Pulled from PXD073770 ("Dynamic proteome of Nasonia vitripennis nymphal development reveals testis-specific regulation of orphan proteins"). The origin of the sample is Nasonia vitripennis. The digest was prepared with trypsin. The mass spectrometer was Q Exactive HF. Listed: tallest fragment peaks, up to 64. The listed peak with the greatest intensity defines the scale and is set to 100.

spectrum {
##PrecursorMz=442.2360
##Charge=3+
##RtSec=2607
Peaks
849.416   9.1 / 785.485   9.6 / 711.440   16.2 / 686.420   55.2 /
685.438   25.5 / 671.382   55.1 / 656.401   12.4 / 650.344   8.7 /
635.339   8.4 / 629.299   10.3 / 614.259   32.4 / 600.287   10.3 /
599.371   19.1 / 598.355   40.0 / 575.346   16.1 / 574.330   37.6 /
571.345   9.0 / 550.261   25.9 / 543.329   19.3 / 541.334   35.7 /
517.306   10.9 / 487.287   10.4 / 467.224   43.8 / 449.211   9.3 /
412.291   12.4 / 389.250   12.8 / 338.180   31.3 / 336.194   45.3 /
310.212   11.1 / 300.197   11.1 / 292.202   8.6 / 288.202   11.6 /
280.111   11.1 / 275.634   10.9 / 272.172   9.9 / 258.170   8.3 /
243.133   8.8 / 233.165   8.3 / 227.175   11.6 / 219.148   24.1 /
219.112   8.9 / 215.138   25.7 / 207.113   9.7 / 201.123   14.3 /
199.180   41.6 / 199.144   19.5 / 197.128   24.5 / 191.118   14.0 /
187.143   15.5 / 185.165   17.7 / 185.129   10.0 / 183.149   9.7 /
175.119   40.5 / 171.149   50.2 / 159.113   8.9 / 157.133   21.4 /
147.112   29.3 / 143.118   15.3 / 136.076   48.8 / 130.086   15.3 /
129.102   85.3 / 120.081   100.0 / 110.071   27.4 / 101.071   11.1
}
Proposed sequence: KVAIADLM(+15.99)EYR
Confidence: 0.99
Molecular formula: C58H97N15O18S
Mass error: +0.4 ppm
Matched intensity: 22%
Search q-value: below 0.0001
Order not fixed by the main ion series: K1-I4, A5-D6
Peak labels:
136.08  imm(Y)
175.12  y1
233.17  b5-H2O++
338.18  y2
412.29  b4
449.21  y3-H2O
467.22  y3
550.26  y4-CH4SO
598.36  b6
614.26  y4
711.44  b7